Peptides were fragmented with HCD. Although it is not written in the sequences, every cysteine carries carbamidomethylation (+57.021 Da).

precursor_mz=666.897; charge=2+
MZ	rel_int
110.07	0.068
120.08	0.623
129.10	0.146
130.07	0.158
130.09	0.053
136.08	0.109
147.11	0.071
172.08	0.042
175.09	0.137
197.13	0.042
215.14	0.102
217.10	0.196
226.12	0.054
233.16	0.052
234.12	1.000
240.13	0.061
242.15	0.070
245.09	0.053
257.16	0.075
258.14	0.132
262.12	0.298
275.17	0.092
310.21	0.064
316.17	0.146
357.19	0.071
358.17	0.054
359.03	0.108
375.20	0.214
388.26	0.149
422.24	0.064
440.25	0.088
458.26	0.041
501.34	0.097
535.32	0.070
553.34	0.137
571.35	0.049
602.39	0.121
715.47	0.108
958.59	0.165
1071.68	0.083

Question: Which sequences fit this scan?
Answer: NFLGSVLTLLQK, secure

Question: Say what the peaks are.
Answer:
mz,ion
147.11,y(1)
275.17,y(2)
388.26,y(3)
501.34,y(4)
602.39,y(5)
715.47,y(6)
958.59,y(9)
1071.68,y(10)
262.12,b(2)
375.20,b(3)
129.10,y(1)-H2O
130.09,y(1)-NH3
257.16,y(2)-H2O
258.14,y(2)-NH3
245.09,b(2)-NH3
358.17,b(3)-NH3
234.12,a(2)
197.13,LT-H2O internal
215.14,LT internal
242.15,LQ internal
120.08,imm F

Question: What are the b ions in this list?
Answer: b2 and b3.

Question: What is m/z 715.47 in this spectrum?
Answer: That's y(6) at m/z 715.47, in other words the last 6 residues (LTLLQK), charge 1+.